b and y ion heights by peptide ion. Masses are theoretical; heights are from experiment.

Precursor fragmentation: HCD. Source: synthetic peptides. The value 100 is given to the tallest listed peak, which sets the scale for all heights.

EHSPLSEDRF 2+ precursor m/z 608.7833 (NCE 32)
(166.086, 1) [y1]
(267.109, 71) [b2]
(322.187, 11) [y2]
(354.141, 27) [b3]
(432.217, 4) [y7++]
(437.214, 7) [y3]
(475.733, 2) [y8++]
(526.244, 3) [b9++]
(544.262, 6) [y9++]
(564.278, 1) [b5]
(566.257, 3) [y4]
(653.289, 14) [y5]
(766.373, 7) [y6]
(780.352, 1) [b7]
(863.426, 100) [y7]
(895.379, 1) [b8]
(950.458, 73) [y8]
(1087.517, 1) [y9]

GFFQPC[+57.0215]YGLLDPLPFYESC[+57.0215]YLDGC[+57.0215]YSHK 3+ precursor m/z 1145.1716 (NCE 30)
(147.113, 5) [y1]
(205.097, 56) [b2]
(284.172, 18) [y2]
(352.166, 67) [b3]
(371.204, 21) [y3]
(480.224, 14) [b4]
(534.267, 19) [y4]
(694.298, 6) [y5]
(751.319, 96) [y6]
(866.346, 41) [y7]
(900.371, 19) [b7]
(963.395, 100) [y15++]
(979.430, 31) [y8]
(1068.464, 26) [y17++]
(1142.494, 20) [y9]
(1298.587, 6) [b11]
(1302.524, 19) [y10]
(1389.556, 33) [y11]
(1518.599, 16) [y12]
(1681.662, 7) [y13]
(1925.783, 9) [y15]

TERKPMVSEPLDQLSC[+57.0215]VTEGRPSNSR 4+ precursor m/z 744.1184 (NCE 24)
(175.119, 1) [y1]
(231.098, 1) [b2]
(372.197, 1) [b6++]
(387.199, 1) [b3]
(387.204, 1) [y7++]
(421.731, 2) [b7++]
(465.247, 1) [b8++]
(502.249, 1) [y9++]
(515.294, 1) [b4]
(529.769, 5) [b9++]
(551.784, 1) [y10++]
(578.295, 1) [b10++]
(631.799, 1) [y11++]
(634.837, 1) [b11++]
(639.315, 7) [y17+++]
(675.315, 3) [y12++]
(682.329, 1) [y18+++]
(692.350, 2) [b12++]
(731.857, 2) [y13++]
(743.387, 1) [b6]
(744.362, 100) [y20+++]
(756.380, 1) [b13++]
(795.886, 2) [y14++]
(805.398, 1) [b21+++]
(812.922, 1) [b14++]
(820.393, 1) [y22+++]
(842.455, 1) [b7]
(853.400, 3) [y15++]
(909.942, 1) [y16++]
(958.468, 6) [y17++]
(1022.989, 1) [y18++]
(1058.530, 2) [b9]
(1066.505, 1) [y19++]

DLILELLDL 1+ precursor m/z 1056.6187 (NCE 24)
(342.202, 10) [b3]
(455.286, 22) [b4]
(584.329, 78) [b5]
(602.340, 7) [y5]
(697.413, 100) [b6]
(715.424, 7) [y6]
(810.497, 49) [b7]
(925.524, 28) [b8]

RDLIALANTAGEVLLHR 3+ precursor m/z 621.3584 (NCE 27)
(175.119, 13) [y1]
(269.677, 2) [y4++]
(285.174, 2) [b5++]
(312.178, 15) [y2]
(319.211, 5) [y5++]
(341.716, 7) [b6++]
(377.235, 14) [b7++]
(383.732, 2) [y6++]
(385.219, 2) [b3]
(412.243, 12) [y7++]
(425.262, 20) [y3]
(434.256, 7) [b8++]
(447.761, 16) [y8++]
(484.780, 42) [b9++]
(498.285, 22) [y9++]
(498.303, 22) [b4]
(520.298, 4) [b10++]
(538.346, 29) [y4]
(548.809, 6) [b11++]
(555.307, 10) [y10++]
(569.341, 30) [b5]
(590.825, 6) [y11++]
(613.330, 12) [b12++]
(637.414, 24) [y5]
(647.367, 3) [y12++]
(662.865, 5) [b13++]
(682.425, 44) [b6]
(682.886, 2) [y13++]
(719.407, 2) [b14++]
(753.462, 45) [b7]
(766.457, 13) [y6]
(823.478, 100) [y7]
(844.478, 4) [b16++]
(853.483, 3) [y16++]
(867.505, 24) [b8]
(894.516, 40) [y8]
(968.552, 9) [b9]
(995.563, 15) [y9]
(1039.589, 7) [b10]
(1096.611, 4) [b11]
(1109.606, 10) [y10]
(1180.643, 3) [y11]
(1225.654, 7) [b12]
(1324.722, 2) [b13]

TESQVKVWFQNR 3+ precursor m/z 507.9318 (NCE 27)
(175.119, 1) [y1]
(209.114, 1) [y3++]
(231.098, 25) [b2]
(282.648, 1) [y4++]
(289.162, 2) [y2]
(318.130, 1) [b3]
(337.179, 1) [b6++]
(375.688, 1) [y5++]
(386.714, 1) [b7++]
(417.220, 7) [y3]
(425.222, 1) [y6++]
(446.188, 1) [b4]
(479.753, 1) [b8++]
(489.269, 7) [y7++]
(538.804, 9) [y8++]
(545.257, 2) [b5]
(553.287, 1) [b9++]
(564.289, 13) [y4]
(602.833, 4) [y9++]
(646.349, 100) [y10++]
(673.352, 1) [b6]
(710.870, 11) [y11++]
(750.368, 15) [y5]
(772.420, 2) [b7]
(849.437, 9) [y6]
(958.499, 1) [b8]
(977.532, 4) [y7]
(1076.600, 2) [y8]

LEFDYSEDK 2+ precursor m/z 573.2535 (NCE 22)
(147.113, 8) [y1]
(243.134, 67) [b2]
(390.202, 2) [b3]
(452.190, 6) [y7++]
(478.214, 6) [y4]
(505.229, 3) [b4]
(641.278, 8) [y5]
(668.293, 2) [b5]
(756.305, 13) [y6]
(903.373, 100) [y7]
(1032.416, 14) [y8]